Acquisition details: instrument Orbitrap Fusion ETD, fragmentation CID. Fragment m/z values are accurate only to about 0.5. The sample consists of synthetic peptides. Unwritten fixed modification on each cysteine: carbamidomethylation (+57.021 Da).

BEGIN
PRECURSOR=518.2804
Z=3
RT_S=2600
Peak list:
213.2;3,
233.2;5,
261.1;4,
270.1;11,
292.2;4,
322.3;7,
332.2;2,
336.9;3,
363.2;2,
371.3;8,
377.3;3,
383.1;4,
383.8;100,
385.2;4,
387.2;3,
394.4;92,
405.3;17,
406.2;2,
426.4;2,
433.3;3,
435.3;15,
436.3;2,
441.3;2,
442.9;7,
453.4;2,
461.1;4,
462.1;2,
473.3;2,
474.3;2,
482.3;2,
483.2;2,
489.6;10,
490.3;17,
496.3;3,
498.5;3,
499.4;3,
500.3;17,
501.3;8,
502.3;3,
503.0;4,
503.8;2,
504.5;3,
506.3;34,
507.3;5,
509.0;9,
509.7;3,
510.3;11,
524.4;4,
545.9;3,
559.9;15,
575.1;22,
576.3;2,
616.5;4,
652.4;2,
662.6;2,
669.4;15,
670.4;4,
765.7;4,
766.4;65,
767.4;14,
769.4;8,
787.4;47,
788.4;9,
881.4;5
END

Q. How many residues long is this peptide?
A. 14 residues.

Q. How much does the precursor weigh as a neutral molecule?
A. In daltons, 1551.819, from (m/z − 1.00728) × 3.

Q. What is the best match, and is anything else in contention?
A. PGHLLGPDPYALFR
Reliability: 0.99

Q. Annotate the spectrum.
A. 322.3 (y2), 435.3 (y3), 506.3 (y4), 669.4 (y5), 766.4 (y6), 383.8 (y6^2), 881.4 (y7), 441.3 (y7^2), 489.6 (y8^2), 575.1 (y10^2), 292.2 (b3), 405.3 (b4), 336.9 (b7^2), 787.4 (b8), 394.4 (b8^2), 442.9 (b9^2), 524.4 (b10^2), 559.9 (b11^2), 616.5 (b12^2), 387.2 (b4-H2O), 500.3 (b5-H2O), 769.4 (b8-H2O), 406.2 (b4 iso1), 436.3 (y3 iso1), 507.3 (y4 iso1), 670.4 (y5 iso1), 767.4 (y6 iso1), 788.4 (b8 iso1)

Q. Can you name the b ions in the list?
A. b3, b4, b7, b8, b9, b10, b11 and b12.

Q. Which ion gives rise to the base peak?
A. The ion observed at m/z 383.8 is y6^2. It represents the last 6 residues (PYALFR), charge 2+.

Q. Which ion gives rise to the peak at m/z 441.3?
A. The peak at m/z 441.3 is assigned to y7^2, which represents the last 7 residues (DPYALFR), charge 2+.

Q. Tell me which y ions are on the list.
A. y2, y3, y4, y5, y6, y7, y8 and y10.